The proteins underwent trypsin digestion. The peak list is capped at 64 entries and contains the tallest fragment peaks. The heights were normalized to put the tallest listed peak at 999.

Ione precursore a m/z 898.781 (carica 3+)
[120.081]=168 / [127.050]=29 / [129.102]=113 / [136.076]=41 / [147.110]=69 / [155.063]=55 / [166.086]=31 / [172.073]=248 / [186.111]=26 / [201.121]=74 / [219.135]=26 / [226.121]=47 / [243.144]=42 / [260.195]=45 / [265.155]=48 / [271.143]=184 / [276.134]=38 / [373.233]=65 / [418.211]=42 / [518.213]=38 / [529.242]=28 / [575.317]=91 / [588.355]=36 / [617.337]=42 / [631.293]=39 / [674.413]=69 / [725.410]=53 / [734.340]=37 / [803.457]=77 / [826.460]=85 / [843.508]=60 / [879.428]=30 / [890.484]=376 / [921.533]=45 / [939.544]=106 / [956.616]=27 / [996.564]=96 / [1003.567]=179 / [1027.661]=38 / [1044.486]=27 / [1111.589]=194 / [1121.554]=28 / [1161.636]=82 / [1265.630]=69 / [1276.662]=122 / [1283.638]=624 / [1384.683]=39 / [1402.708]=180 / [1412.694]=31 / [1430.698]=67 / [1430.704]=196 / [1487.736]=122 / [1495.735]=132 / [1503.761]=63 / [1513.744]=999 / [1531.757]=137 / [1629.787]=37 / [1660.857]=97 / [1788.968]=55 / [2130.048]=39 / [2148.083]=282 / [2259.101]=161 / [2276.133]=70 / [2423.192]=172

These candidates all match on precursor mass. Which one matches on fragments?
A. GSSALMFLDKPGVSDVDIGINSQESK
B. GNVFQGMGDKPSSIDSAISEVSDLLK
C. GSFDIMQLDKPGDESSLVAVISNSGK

Result: B, GNVFQGMGDKPSSIDSAISEVSDLLK.

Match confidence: 0.99
Peak labels:
immonium F: 120.081
y1-H2O: 129.102
y1: 147.110
b2: 172.073
a3: 243.144
y2: 260.195
b3: 271.143
b4: 418.211
b5-NH3: 529.242
y6: 674.413
b7: 734.340
y7: 803.457
y8: 890.484
y9: 1003.567
y11: 1161.636
b25-H2O^2: 1265.630
y12: 1276.662
y16: 1660.857
y17: 1788.968
y22-H2O: 2259.101